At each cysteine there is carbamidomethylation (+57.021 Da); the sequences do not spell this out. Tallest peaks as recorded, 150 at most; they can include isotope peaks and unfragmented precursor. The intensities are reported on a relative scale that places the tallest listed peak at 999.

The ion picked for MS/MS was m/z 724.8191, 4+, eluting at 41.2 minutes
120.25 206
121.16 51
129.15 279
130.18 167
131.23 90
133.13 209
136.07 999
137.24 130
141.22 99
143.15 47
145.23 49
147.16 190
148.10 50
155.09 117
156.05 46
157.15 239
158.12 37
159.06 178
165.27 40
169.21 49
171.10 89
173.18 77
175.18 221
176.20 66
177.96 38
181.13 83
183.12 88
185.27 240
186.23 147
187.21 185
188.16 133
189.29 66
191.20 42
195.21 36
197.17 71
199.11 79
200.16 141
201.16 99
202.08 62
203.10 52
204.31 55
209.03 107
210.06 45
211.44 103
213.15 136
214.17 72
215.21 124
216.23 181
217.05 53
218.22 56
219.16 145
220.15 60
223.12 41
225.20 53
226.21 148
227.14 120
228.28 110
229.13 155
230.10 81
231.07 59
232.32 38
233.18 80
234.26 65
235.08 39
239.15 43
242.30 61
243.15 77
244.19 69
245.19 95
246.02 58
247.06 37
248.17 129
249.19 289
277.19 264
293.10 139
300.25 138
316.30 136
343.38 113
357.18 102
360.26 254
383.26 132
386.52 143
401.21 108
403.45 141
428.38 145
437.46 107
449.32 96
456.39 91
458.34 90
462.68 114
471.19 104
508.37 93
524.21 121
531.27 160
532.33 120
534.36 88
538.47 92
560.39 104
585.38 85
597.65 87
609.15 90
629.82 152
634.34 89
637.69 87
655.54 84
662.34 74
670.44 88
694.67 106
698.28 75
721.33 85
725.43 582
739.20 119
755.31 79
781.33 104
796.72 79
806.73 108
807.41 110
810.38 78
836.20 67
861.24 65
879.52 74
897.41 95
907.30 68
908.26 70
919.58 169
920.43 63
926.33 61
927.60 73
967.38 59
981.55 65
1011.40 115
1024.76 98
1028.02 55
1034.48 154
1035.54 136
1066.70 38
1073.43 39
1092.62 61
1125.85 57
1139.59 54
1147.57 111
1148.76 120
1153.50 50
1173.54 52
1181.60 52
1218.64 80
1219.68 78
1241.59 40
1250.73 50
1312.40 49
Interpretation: DKNTTCSCYESANFAIDLCDERVK (firm, 99%)
Modifications: only the fixed ones
Chemical formula: C118H186N34O45S3
Share of listed intensity explained: 20%
Backbone bonds with an ion: 9 of 23
Residues whose order the peaks leave open: D1-T5, C6-S7, Y9-F14, L18-D20, E21-V23
Explained peaks: 147.16 y1, 531.27 y4, 919.58 y7, 1034.48 y8, 1147.57 y9, 1218.64 y10, 560.39 b5, 807.41 b7, 967.38 b8, 129.15 y1-H2O, 229.13 y2-NH3, 226.21 b2-H2O, 216.23 a2, 120.25 imm. F, 136.07 imm. Y, 920.43 y7 isotope

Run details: Sample: Flavobacterium sp. 316. Cultures in Minimal A medium (glucose) with 1.4 mM or 50 µM KH2PO4, harvested mid-exponential (~18 h); tryptic peptides, nanoLC reversed phase C18 (PepMap), Orbitrap Fusion, HCD with ion trap MS2, label-free quantification (MaxQuant). Sample conditions: strain: DSM2064 (UW101); treatment: phosphate replete; dose: 1.4 mM KH2PO4; medium: Minimal A medium with glucose. The peptides result from digestion with trypsin. The measurements were made on Orbitrap Fusion ETD. Fragment tolerance: 0.5 m/z.